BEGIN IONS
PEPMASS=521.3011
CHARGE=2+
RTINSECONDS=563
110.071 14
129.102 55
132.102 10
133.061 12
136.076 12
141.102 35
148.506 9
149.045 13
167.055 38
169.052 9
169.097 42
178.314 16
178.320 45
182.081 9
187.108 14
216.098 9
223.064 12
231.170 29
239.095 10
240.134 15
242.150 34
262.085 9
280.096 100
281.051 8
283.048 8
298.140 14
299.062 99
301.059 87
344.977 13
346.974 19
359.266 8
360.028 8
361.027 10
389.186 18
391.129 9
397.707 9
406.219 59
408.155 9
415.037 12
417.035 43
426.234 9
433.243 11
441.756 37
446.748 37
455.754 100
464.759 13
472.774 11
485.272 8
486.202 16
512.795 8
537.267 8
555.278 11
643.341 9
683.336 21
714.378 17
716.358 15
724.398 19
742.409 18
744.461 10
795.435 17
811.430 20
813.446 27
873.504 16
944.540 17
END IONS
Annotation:
* 132.102 = y(1)
* 231.170 = y(2)
* 359.266 = y(3)
* 744.461 = y(6)
* 873.504 = y(7)
* 944.540 = y(8)
* 472.774 = y(8)++
* 169.097 = b(2)
* 298.140 = b(3)
* 426.234 = b(4)
* 555.278 = b(5)
* 683.336 = b(6)
* 811.430 = b(7)
* 406.219 = b(7)++
* 455.754 = b(8)++
* 537.267 = b(5)-H2O
* 397.707 = b(7)-NH3++
* 446.748 = b(8)-H2O++
* 141.102 = a(2)
* 485.272 = internal EQKV
Suggested sequence: PAEKEQKVL
P(correct): 0.99
Lower-ranked matches: none
PTMs: none
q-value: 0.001
Protein match: CD5 antigen-like (CD5L, O43866)
Location: 82-90
Neutral mass: 1040.588 Da
Order not shown by the fragments: none

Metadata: Source organism: Homo sapiens. Recorded for this sample: method: Orbitrap Fusion Lumos, chymotrypsin digest, EThcD. The proteins were cleaved with chymotrypsin. Spectra were acquired by HCD fragmentation.